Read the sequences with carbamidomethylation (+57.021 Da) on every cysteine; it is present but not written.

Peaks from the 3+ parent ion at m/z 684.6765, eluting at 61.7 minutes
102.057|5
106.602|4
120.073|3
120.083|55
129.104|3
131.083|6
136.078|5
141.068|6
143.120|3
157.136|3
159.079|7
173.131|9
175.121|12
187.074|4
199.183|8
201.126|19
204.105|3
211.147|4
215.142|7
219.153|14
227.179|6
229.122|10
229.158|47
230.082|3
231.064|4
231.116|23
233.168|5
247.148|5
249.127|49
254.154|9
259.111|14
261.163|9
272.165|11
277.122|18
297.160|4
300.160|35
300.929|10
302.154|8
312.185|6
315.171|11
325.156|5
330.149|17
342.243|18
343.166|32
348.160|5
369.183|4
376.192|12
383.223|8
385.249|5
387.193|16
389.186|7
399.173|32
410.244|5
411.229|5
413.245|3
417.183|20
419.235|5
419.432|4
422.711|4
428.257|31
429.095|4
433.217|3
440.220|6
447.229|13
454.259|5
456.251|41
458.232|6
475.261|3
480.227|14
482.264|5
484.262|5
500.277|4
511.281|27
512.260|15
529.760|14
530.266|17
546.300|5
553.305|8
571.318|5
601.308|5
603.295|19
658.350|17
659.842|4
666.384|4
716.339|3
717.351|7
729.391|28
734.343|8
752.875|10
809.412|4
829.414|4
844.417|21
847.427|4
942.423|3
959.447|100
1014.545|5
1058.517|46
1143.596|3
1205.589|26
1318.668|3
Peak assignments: 959.45 [y9] | 120.08 [immonium F] | 249.13 [a2] | 1058.52 [y10] | 300.16 [int. LAD] | 729.39 [y7] | 511.28 [y5] | 1205.59 [y11] | 844.42 [y8] | 417.18 [b4-H2O] | 201.13 [int. SL] | 603.30 [y11^2] | 277.12 [b2] | 658.35 [y6] | 530.27 [b5-H2O] | 330.15 [b3-H2O] | 387.19 [int. SLAD] | 529.76 [y10^2] | 259.11 [b2-H2O] | 480.23 [y9^2] | 219.15 [int. FV-CO] | 447.23 [int. ADIF] | 376.19 [int. DIF] | 175.12 [y1] | 272.17 [int. ASL] | 752.88 [y14^2] | 229.12 [int. DI] | 173.13 [int. SL-CO] | 261.16 [int. IF] | 254.15 [int. ASL-H2O] | 383.22 [y3] | 734.34 [b7] | 159.08 [int. AS] | 717.35 [y13^2] | 141.07 [int. AS-H2O] | 312.19 [y2] | 131.08 [int. AS-CO] | 233.17 [int. IF-CO] | 348.16 [b3] | 454.26 [y4] | 247.15 [int. FV] | 601.31 [b6-H2O] | 102.06 [a1] | 419.24 [int. FASL] | 659.84 [y12^2] | 809.41 [y15^2] | 231.06 [int. N(deam)D] | 847.43 [b8] | 829.41 [b8-H2O] | 187.07 [int. AD] | 422.71 [y8^2] | 942.42 [y9-NH3] | 475.26 [int. DIFV] | 716.34 [b7-H2O] | 413.25 [int. LADI] | 1318.67 [y12]
Best hit: EFASLADIFVN(deam)DAFGAAHR
How sure: almost certain, 99%
Lower-ranked matches: none in contention
Calculated monoisotopic mass: 2050.9749 Da
Mass error: +16.0 ppm
Cleavages seen: 17 of 18
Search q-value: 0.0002
Source protein: Phosphoglycerate kinase (pgk, A0A1D2KJJ8)
Organism: Brochothrix thermosphacta
Measured neutral mass: 2051.008 Da

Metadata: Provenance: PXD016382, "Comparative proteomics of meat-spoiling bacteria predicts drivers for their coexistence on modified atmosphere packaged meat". Sample conditions: material: bacterial cells; medium: meat simulation medium; time: exponential growth phase. The protease here was trypsin. These are HCD spectra acquired on Q Exactive HF-X.